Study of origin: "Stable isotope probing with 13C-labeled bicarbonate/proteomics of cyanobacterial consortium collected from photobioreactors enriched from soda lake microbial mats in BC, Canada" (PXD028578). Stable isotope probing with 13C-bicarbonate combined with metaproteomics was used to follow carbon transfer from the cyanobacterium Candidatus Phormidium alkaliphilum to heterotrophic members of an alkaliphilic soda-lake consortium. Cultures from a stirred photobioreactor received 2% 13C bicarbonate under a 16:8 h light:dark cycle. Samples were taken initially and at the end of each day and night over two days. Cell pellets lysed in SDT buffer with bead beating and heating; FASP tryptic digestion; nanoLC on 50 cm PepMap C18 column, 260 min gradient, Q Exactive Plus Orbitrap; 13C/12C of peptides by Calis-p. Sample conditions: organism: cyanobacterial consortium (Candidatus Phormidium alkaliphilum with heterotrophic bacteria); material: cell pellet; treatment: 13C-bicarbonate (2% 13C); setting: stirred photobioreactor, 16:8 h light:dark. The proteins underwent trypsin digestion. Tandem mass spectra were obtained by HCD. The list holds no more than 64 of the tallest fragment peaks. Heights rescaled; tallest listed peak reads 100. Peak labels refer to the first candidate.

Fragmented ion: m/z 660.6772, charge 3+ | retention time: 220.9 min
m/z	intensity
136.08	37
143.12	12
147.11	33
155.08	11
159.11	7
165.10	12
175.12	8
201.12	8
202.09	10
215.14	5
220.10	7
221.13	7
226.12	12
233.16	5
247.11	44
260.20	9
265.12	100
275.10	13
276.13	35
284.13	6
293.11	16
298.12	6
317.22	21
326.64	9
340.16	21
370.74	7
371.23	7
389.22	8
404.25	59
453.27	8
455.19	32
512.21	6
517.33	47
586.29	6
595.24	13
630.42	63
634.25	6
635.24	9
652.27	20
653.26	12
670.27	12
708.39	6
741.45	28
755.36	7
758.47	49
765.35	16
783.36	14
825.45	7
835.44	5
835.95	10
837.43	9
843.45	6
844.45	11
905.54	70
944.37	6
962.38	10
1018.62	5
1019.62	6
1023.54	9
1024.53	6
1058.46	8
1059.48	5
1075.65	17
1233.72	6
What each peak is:
m/z 136.08: Y immonium
m/z 147.11: y1
m/z 155.08: internal-PG
m/z 159.11: y3++
m/z 201.12: internal-LS
m/z 226.12: internal-PGA
m/z 260.20: y2
m/z 265.12: a2
m/z 275.10: b2-H2O
m/z 276.13: internal-FQ
m/z 293.11: b2
m/z 317.22: y3
m/z 340.16: internal-PGAN
m/z 370.74: y7-H2O++
m/z 389.22: internal-LFQ
m/z 404.25: y4
m/z 453.27: y8++
m/z 455.19: internal-PGAND
m/z 512.21: internal-PGANDG
m/z 517.33: y5
m/z 630.42: y6
m/z 741.45: y7-NH3
m/z 758.47: y7
m/z 835.44: y17-H2O++
m/z 835.95: y17-H2O++ 13C
m/z 844.45: y17++
m/z 905.54: y8
m/z 944.37: b10-H2O
m/z 962.38: b10
m/z 1018.62: y9
m/z 1019.62: y9 13C
m/z 1075.65: y10
m/z 1233.72: y12
Best match: EYPGANDGTGLFQLLSGLK (99%)
Modifications: none
Precursor error: +4.9 ppm
Share of listed intensity explained: 71%
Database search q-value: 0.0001
Measured neutral mass: 1979.010 Da
Order not shown by the fragments: E1-Y2, P3-D7, G8-T9